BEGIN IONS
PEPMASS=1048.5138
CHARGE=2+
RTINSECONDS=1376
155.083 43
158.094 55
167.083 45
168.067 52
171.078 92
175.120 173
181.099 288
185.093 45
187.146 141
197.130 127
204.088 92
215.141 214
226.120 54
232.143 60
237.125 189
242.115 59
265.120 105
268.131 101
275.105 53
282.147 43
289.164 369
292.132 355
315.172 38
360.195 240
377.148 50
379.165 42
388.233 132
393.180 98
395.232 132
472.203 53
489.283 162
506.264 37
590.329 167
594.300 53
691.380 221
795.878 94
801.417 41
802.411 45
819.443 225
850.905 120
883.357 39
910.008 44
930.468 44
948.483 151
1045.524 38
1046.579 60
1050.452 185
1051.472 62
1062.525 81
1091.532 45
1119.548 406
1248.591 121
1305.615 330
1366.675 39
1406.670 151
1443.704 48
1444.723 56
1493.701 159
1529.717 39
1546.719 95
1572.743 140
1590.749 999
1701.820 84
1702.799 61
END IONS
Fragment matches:
175.120	y1
232.143	y2
289.164	y3
388.233	y4
489.283	y5
590.329	y6
691.380	y7
819.443	y8
948.483	y9
1062.525	y10
1119.548	y11
1248.591	y12
1305.615	y13
1406.670	y14
1493.701	y15
1590.749	y16
795.878	y16++
215.141	b2
506.264	b4
158.094	y1-NH3
802.411	y8-NH3
930.468	y9-H2O
1572.743	y16-H2O
850.905	y17-H2O++
197.130	b2-H2O
360.195	b3-H2O
187.146	a2
167.083	int PS-H2O
185.093	int PS
226.120	int QP
237.125	int TY-CO
265.120	int TY
292.132	int YQ
393.180	int TYQ
Assignment: ITYQPSTGEGNEQTTTVGGR
Probability correct: 99%
Other candidates: none close
Modified residues: none; Molecular formula: C86H138N26O35; Intensity explained: 74%; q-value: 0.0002; Protein: Collagen type XII alpha 1 chain (Col12a1, A0A0G2KAJ7); Position in protein: 1787-1806; Order taken from the database: I1-T2, Y3-Q4

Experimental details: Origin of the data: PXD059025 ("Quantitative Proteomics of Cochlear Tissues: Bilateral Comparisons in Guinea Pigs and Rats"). The study's record names Rattus norvegicus and Cavia porcellus. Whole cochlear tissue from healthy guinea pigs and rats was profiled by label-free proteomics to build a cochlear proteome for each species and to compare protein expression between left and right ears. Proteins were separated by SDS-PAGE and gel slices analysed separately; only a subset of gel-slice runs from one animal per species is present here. Sample details: run type: fraction series; material: cochlea (whole tissue); health: healthy; extract: SDS-PAGE in-gel trypsin digest; fraction: gel slice 2. Protease for the digest: trypsin. MS/MS on Q Exactive, fragmentation by HCD.